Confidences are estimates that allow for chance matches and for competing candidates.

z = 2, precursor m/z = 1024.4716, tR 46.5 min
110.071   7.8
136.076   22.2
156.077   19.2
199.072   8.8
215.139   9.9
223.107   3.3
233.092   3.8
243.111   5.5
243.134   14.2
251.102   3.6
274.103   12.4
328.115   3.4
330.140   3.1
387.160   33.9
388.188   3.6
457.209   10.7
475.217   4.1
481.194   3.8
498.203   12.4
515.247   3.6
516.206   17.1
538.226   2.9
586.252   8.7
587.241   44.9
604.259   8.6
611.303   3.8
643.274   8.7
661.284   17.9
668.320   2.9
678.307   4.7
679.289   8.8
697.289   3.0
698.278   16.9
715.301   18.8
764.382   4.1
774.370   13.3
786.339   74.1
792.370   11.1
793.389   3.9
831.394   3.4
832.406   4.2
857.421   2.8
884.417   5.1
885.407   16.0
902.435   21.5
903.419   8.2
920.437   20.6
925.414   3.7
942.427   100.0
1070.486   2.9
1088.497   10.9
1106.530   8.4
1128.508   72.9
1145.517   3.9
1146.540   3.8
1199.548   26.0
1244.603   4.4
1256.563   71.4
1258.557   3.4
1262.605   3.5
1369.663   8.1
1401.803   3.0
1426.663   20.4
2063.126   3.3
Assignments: immonium H (110.071) | immonium Y (136.076) | y(1) (156.077) | a(2) (215.139) | internal YS-CO (223.107) | internal YS-H2O (233.092) | y(2) (243.111) | b(2) (243.134) | internal YS (251.102) | internal SEG (274.103) | y(3) (330.140) | y(4) (387.160) | b(3)-H2O (388.188) | b(4)-H2O (475.217) | y(5) (516.206) | y(6) (587.241) | b(5)-H2O (604.259) | b(6)-H2O (661.284) | b(6) (679.289) | y(7)-H2O (697.289) | y(7)-NH3 (698.278) | y(7) (715.301) | a(7) (764.382) | b(7)-H2O (774.370) | y(8) (786.339) | b(7) (792.370) | b(8)-H2O (831.394) | y(9) (885.407) | b(9)-H2O (902.435) | y(18) 2+ (903.419) | b(9) (920.437) | y(10)-NH3 (925.414) | y(10) (942.427) | b(10)-H2O (1088.497) | b(10) (1106.530) | y(11) (1128.508) | b(11)-H2O (1145.517) | y(12) (1199.548) | b(12)-H2O (1244.603) | y(13) (1256.563) | b(12) (1262.605) | y(14) (1369.663) | y(15) (1426.663)
Best hit: ELYSEGLGAWGVAQAEGSSH
Certainty: high
Could also be: none
Mods: none; Formula: C89H130N24O32; Calculated mass: 2046.9283 Da; Intensity explained: 88%; Source protein: Connector enhancer of kinase suppressor of ras 1 (CNKSR1, Q969H4); Position in protein: 663-682; Precursor neutral mass: 2046.929 Da; Order not shown by the fragments: E1-L2, Y3-E5

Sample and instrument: Organism: Homo sapiens. The data were collected using HCD fragmentation.